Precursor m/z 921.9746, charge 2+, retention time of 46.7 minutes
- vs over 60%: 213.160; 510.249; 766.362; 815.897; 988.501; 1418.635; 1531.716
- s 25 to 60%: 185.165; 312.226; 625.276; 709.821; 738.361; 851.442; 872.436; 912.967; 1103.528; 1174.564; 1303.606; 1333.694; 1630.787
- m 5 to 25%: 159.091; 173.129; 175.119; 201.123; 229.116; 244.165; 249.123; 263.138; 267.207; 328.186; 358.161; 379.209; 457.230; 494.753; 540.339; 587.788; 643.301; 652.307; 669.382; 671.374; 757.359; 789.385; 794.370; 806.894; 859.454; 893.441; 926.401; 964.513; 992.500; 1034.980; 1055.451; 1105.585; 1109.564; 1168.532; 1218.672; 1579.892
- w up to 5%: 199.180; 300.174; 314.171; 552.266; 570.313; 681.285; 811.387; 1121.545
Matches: {"VLVLDEADHLLDMGFR": "99%"}
Modifications: none
Elemental formula: C82H131N21O25S
Theoretical neutral mass: 1841.9346 Da
Error: +0.0 ppm
Intensity explained: 88%
Backbone bonds with an ion: 14 of 15
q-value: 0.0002
Residues whose order the peaks leave open: G14-F15
Peak labels: y1 (175.12), y3 (379.21), y4 (510.25), y5 (625.28), y6 (738.36), y7 (851.44), y8 (988.50), y8++ (494.75), y9 (1103.53), y9++ (552.27), y10 (1174.56), y10++ (587.79), y11 (1303.61), y11++ (652.31), y12 (1418.64), y12++ (709.82), y13 (1531.72), y13++ (766.36), y14 (1630.79), y14++ (815.90), y15++ (872.44), b2 (213.16), b3 (312.23), b5 (540.34), b6 (669.38), b9 (992.50), b10 (1105.59), b11 (1218.67), b12 (1333.69), y11-H2O++ (643.30), y13-H2O++ (757.36), y14-H2O++ (806.89), a2 (185.17), a9 (964.51), precursor-H2O++ (912.97), internal-LD-CO (201.12), internal-LD (229.12), internal-VLD (328.19), internal-LDE (358.16), internal-VLDE (457.23)

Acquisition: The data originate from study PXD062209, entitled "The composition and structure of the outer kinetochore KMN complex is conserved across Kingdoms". The sample was taken from Arabidopsis thaliana. Digestion of the proteins employed trypsin. The measurements were made on Q Exactive.